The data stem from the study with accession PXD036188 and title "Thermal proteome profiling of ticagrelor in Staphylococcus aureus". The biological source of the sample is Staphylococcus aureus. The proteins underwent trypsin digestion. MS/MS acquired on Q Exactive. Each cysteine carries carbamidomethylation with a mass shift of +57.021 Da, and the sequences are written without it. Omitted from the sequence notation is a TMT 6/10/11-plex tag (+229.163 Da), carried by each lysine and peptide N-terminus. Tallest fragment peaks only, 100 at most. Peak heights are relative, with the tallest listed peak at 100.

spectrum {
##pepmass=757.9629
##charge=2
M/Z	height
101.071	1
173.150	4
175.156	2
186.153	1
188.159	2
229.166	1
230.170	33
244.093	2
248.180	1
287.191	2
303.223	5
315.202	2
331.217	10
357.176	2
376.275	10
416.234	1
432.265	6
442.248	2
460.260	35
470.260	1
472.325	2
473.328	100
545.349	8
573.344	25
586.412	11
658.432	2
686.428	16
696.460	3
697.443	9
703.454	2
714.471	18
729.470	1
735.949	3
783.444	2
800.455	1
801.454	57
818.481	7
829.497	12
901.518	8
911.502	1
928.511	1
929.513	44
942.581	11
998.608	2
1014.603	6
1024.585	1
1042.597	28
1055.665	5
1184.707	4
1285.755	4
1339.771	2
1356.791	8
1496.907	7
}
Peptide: TEILDQLPK
Conf.: very strong, 99%
Also possible: none
Formula: C63[13C]8H121N13[15N]2O20 | Precursor mass error: -0.6 ppm | Explained intensity: 89% | Bond coverage: 8 of 8 | Protein match: Uncharacterized leukocidin-like protein 2 (SAV2005, Q931I5) | Organism: Staphylococcus aureus | Measured neutral mass: 1513.911 Da
Assignments:
m/z 101.071: Imm-Q
m/z 230.170: whole tag
m/z 244.093: int. DQ
m/z 303.223: a1
m/z 331.217: b1
m/z 357.176: int. LDQ
m/z 376.275: y1
m/z 432.265: a2
m/z 442.248: b2-18
m/z 460.260: b2
m/z 470.260: int. ILDQ
m/z 473.328: y2
m/z 545.349: a3
m/z 573.344: b3
m/z 586.412: y3
m/z 658.432: a4
m/z 686.428: b4
m/z 696.460: y4-18
m/z 697.443: y4-17
m/z 714.471: y4
m/z 783.444: b5-18
m/z 801.454: b5
m/z 829.497: y5
m/z 901.518: a6
m/z 911.502: b6-18
m/z 929.513: b6
m/z 942.581: y6
m/z 1014.603: a7
m/z 1024.585: b7-18
m/z 1042.597: b7
m/z 1055.665: y7
m/z 1184.707: y8